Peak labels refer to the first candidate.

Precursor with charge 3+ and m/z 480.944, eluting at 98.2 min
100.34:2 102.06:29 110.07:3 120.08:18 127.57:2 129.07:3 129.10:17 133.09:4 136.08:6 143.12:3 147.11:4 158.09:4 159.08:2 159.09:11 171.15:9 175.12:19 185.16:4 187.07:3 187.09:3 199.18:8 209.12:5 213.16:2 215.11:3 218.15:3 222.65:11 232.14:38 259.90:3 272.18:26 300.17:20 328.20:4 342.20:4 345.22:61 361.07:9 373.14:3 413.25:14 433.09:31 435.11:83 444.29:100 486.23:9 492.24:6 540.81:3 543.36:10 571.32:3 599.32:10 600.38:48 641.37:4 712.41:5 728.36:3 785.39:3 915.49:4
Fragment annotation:
175.12	y1 +R
232.14	y2 +G
345.22	y3 +L
444.29	y4 +V
222.65	y4 2+
543.36	y5 +V
600.38	y6 +G
915.49	y9 +DAE
300.17	b2 +WI
413.25	b3 +L
641.37	b5 +ID
712.41	b6 +A
158.09	y1-NH3
215.11	y2-NH3
328.20	y3-NH3
272.18	a2
159.08	internal-DA-CO
187.07	internal-DA
342.20	internal-LID
102.06	imm. E
159.09	imm. W
Candidates, best first:
1. WILIDAEGVVLGR (confidence 99%)
Elemental formula: C67H109N17O18
Monoisotopic mass: 1439.8136 Da
Share of listed intensity explained: 62%
Bonds covered: 11 of 12
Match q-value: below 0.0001
Source protein: Large ribosomal subunit protein uL13 (rplM, A1B6A9)
Species: Paracoccus denitrificans
Stretches of unproven order: W1-I2

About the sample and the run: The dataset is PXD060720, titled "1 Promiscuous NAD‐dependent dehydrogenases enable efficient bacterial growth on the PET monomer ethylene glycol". The analysed material came from Paracoccus denitrificans SD1. The sample: material: cells. The digesting enzyme was trypsin. Spectra were recorded on Orbitrap Exploris 480 using HCD fragmentation.